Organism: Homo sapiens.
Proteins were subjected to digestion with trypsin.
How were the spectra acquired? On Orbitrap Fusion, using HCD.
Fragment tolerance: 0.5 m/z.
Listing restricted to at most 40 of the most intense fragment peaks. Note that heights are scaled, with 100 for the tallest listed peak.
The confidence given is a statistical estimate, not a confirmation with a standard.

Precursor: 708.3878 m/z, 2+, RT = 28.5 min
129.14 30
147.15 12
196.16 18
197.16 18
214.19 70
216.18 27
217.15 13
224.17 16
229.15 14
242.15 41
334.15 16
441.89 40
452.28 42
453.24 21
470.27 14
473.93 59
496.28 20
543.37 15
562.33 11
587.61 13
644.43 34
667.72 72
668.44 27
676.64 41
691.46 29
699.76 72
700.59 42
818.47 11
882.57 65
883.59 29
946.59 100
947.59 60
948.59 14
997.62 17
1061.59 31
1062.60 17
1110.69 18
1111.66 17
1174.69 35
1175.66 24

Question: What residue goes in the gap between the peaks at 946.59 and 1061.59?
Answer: For a gap of 115.00, the match is aspartate (D), with residue mass 115.03.

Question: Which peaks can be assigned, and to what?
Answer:
147.15 → y(1)
452.28 → y(4)
946.59 → y(9)
473.93 → y(9)++
1061.59 → y(10)
1174.69 → y(11)
644.43 → y(12)++
242.15 → b(2)
470.27 → b(4)
129.14 → y(1)-H2O
334.15 → y(3)-NH3
224.17 → b(2)-H2O
691.46 → b(7)-H2O
214.19 → a(2)
699.76 → p-H2O++
947.59 → y(9) isotope
1062.60 → y(10) isotope
1175.66 → y(11) isotope

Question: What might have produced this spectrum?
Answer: QILDPAARVTGM[Oxidation]K [99%]

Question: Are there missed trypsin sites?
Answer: missed=1; after R8.

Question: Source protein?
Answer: Proliferation marker protein Ki-67 (MKI67, P46013), residues 1074 to 1086.

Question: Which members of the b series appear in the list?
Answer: b2 and b4.

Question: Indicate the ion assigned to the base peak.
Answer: It is y(9) at m/z 946.59: the last 9 residues (PAARVTGMK), charge 1+.